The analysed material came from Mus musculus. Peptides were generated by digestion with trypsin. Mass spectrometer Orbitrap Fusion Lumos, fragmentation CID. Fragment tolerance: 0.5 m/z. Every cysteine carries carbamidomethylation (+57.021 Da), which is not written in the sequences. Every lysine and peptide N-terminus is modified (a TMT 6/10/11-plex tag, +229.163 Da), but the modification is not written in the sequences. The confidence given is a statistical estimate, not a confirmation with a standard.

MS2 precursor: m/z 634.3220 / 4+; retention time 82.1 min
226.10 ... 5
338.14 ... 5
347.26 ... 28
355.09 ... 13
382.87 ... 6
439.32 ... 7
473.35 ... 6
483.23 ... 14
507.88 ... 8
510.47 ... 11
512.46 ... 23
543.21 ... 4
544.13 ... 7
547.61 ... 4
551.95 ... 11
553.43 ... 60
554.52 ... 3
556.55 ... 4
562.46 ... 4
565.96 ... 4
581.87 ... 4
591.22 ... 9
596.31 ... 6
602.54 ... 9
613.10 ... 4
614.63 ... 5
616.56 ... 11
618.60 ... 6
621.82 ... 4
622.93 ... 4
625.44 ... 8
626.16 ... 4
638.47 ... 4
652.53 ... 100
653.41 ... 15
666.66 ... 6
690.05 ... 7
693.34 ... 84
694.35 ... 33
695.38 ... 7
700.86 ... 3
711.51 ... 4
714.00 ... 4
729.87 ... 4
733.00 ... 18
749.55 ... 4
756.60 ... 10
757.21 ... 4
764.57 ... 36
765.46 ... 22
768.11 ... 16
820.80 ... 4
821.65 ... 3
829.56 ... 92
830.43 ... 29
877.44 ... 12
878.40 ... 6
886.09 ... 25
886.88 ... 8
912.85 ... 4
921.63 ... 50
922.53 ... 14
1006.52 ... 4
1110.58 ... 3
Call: RNNPSTDAW[Dioxidation]PQELAPIGHNR, probability 90%
PTMs: dioxidation on W9
Elemental formula: C105[13C]4H169N34[15N]O35
Mass error: -1.4 ppm
Cleavages seen: 9 of 19
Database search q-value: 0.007
Measured neutral mass: 2533.259 Da
Residues the ladder does not order: R1-P4, S5-A8, P15-I16, G17-R20
Peak assignments:
347.26 → y6++ or b4-H2O++
382.87 → y7++
439.32 → y8++
483.23 → y4
543.21 → b8++
616.56 → y11++
652.53 → b9++
693.34 → y6
694.35 → y6 iso1
700.86 → b10++
711.51 → b4
764.57 → y7
765.46 → y7 iso1
829.56 → b12++
877.44 → y8
878.40 → y8 iso1
886.09 → b13++
921.63 → b14++
1006.52 → y9